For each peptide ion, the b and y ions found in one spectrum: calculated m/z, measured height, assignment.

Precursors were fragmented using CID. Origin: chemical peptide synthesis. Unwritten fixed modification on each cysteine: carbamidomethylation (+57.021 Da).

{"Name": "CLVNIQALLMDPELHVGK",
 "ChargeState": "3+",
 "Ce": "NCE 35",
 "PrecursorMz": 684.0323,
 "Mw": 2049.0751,
 "ms2": [[204.134,1,"y2"],[220.634,1,"y4 2+"],[274.122,14,"b2"],[277.176,2,"y5 2+"],[303.203,2,"y3"],[373.190,9,"b3"],[390.224,18,"y7 2+"],[440.262,5,"y4"],[447.738,4,"y8 2+"],[487.233,4,"b4"],[513.258,10,"y9 2+"],[553.346,10,"y5"],[569.800,8,"y10 2+"],[600.317,4,"b5"],[626.342,7,"y11 2+"],[661.860,11,"y12 2+"],[725.890,14,"y13 2+"],[728.376,4,"b6"],[779.441,30,"y7"],[782.432,23,"y14 2+"],[799.413,11,"b7"],[839.453,44,"y15 2+"],[874.447,3,"b15 2+"],[888.987,100,"y16 2+"],[894.468,31,"y8"],[912.497,12,"b8"],[923.981,3,"b16 2+"],[945.529,7,"y17 2+"],[952.492,2,"b17 2+"],[1025.508,28,"y9"],[1025.581,28,"b9"],[1138.593,12,"y10"],[1156.622,4,"b10"],[1251.677,2,"y11"],[1271.649,5,"b11"],[1322.714,1,"y12"],[1497.744,1,"b13"],[1776.968,1,"y16"]]}

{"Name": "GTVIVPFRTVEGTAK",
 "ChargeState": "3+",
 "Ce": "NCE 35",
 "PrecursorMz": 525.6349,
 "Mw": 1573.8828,
 "ms2": [[159.076,2,"b2"],[218.150,1,"y2"],[253.134,1,"y5 2+"],[258.145,5,"b3"],[353.193,1,"y7 2+"],[371.229,8,"b4"],[376.219,1,"y4"],[470.297,13,"b5"],[486.287,1,"b9 2+"],[505.262,19,"y5"],[535.821,1,"b10 2+"],[553.304,53,"y10 2+"],[567.350,1,"b6"],[600.343,1,"b11 2+"],[602.838,57,"y11 2+"],[659.380,100,"y12 2+"],[705.378,1,"y7"],[708.914,38,"y13 2+"],[714.419,1,"b7"],[861.479,1,"y8"]]}

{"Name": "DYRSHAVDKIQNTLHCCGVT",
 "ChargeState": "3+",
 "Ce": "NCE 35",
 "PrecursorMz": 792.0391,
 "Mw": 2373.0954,
 "ms2": [[219.134,1,"y2"],[276.155,2,"y3"],[279.098,1,"b2"],[330.148,7,"b5 2+"],[365.667,7,"b6 2+"],[367.141,1,"y6 2+"],[415.201,8,"b7 2+"],[423.683,2,"y7 2+"],[435.199,3,"b3"],[436.186,2,"y4"],[472.715,16,"b8 2+"],[474.207,4,"y8 2+"],[522.231,4,"b4"],[531.229,3,"y9 2+"],[536.762,17,"b9 2+"],[593.304,32,"b10 2+"],[595.258,5,"y10 2+"],[596.217,12,"y5"],[657.333,21,"b11 2+"],[659.290,16,"b5"],[714.355,100,"b12 2+"],[715.848,19,"y12 2+"],[730.327,19,"b6"],[733.276,42,"y6"],[764.879,54,"b13 2+"],[773.361,62,"y13 2+"],[821.421,19,"b14 2+"],[829.395,17,"b7"],[846.360,9,"y7"],[858.414,7,"y15 2+"],[889.950,72,"b15 2+"],[926.943,9,"y16 2+"],[944.422,29,"b8"],[947.407,8,"y8"],[969.966,9,"b16 2+"],[970.459,12,"y17 2+"],[1048.510,6,"y18 2+"],[1049.981,12,"b17 2+"],[1061.450,15,"y9"],[1072.517,12,"b9"],[1078.492,26,"b18 2+"],[1128.026,19,"b19 2+"],[1130.042,1,"y19 2+"],[1185.601,3,"b10"],[1189.509,6,"y10"],[1302.593,4,"y11"],[1430.688,1,"y12"],[1545.715,1,"y13"],[1644.783,1,"y14"]]}

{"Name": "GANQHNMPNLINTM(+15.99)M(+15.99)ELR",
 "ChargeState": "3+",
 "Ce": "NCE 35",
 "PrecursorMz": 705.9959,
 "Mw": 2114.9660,
 "ms2": [[209.126,1,"y3 2+"],[243.109,2,"b3"],[288.203,8,"y2"],[311.638,2,"b6 2+"],[356.162,1,"y5 2+"],[371.167,3,"b4"],[377.158,8,"b7 2+"],[406.686,7,"y6 2+"],[417.246,6,"y3"],[463.707,22,"y7 2+"],[482.706,6,"b9 2+"],[520.249,21,"y8 2+"],[539.248,94,"b10 2+"],[564.281,11,"y4"],[576.791,8,"y9 2+"],[622.269,8,"b6"],[652.812,36,"b12 2+"],[682.339,31,"y11 2+"],[711.316,2,"y5"],[747.859,7,"y12 2+"],[753.310,24,"b7"],[776.853,11,"b14 2+"],[804.881,2,"y13 2+"],[812.364,20,"y6"],[850.362,9,"b8"],[850.371,9,"b15 2+"],[873.410,2,"y14 2+"],[914.892,8,"b16 2+"],[926.407,100,"y7"],[964.405,7,"b9"],[971.434,18,"b17 2+"],[994.461,2,"y16 2+"],[1039.491,18,"y8"],[1077.489,15,"b10"],[1152.575,3,"y9"],[1190.573,16,"b11"],[1266.618,2,"y10"],[1304.616,3,"b12"]]}